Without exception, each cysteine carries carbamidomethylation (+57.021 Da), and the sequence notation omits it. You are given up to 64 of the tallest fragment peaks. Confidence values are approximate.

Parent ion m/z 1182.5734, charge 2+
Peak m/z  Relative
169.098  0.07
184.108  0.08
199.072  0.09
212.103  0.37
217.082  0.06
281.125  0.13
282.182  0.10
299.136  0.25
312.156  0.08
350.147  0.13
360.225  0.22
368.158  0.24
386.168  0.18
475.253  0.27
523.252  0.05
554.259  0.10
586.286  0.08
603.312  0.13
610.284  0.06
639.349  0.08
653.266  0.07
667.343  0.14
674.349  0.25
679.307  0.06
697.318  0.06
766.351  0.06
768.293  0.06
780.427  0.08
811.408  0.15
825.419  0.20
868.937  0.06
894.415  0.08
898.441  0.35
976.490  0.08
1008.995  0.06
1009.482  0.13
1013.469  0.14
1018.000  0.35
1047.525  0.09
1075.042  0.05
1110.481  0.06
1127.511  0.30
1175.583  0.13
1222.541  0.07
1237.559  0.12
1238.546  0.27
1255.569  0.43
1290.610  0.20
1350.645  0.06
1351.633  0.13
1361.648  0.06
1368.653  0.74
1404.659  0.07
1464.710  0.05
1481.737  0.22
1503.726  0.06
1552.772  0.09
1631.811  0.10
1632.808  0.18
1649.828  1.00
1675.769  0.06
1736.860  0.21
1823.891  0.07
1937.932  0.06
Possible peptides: {"ESLPNSSPAIIQNDSHAQN(+0.98)NVK": 0.98}
PTMs: deamidation on N19 | Chemical formula: C98H158N30O38 | Error: -1.3 ppm | Matched intensity: 80% | Measured neutral mass: 2363.132 Da | Order not shown by the fragments: E1-S2, N20-K22
Peak identities: 169.098 is int. PA, 184.108 is int. PN-CO, 199.072 is b2-H2O, 212.103 is int. PN, 217.082 is b2, 281.125 is int. PNS-H2O, 282.182 is int. PAI, 299.136 is int. PNS, 312.156 is b3-H2O, 360.225 is y3, 386.168 is int. PNSS, 475.253 is y4, 523.252 is b5-H2O, 554.259 is int. PNSSPA, 586.286 is y5-NH3, 603.312 is y5, 610.284 is b6-H2O, 674.349 is y6, 697.318 is b7-H2O, 811.408 is y7, 825.419 is y15(2+), 868.937 is y16(2+), 898.441 is y8, 1008.995 is y19-H2O(2+), 1009.482 is y19-NH3(2+), 1013.469 is y9, 1018.000 is y19(2+), 1110.481 is y10-NH3, 1127.511 is y10, 1237.559 is y11-H2O, 1238.546 is y11-NH3, 1255.569 is y11, 1350.645 is y12-H2O, 1368.653 is y12, 1464.710 is y13-NH3, 1481.737 is y13, 1552.772 is y14, 1631.811 is y15-H2O, 1632.808 is y15-NH3, 1649.828 is y15, 1736.860 is y16, 1823.891 is y17, 1937.932 is y18

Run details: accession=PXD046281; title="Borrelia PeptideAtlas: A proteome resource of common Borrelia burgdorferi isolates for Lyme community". Organism: Borreliella burgdorferi. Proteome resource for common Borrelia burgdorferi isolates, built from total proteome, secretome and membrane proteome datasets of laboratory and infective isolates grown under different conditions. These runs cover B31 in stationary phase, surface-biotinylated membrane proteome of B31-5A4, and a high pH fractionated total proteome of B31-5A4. Experimental condition: run type: fraction series; strain: B31-5A4; extract: total proteome, high pH reversed-phase fractionation; fraction: fraction 10.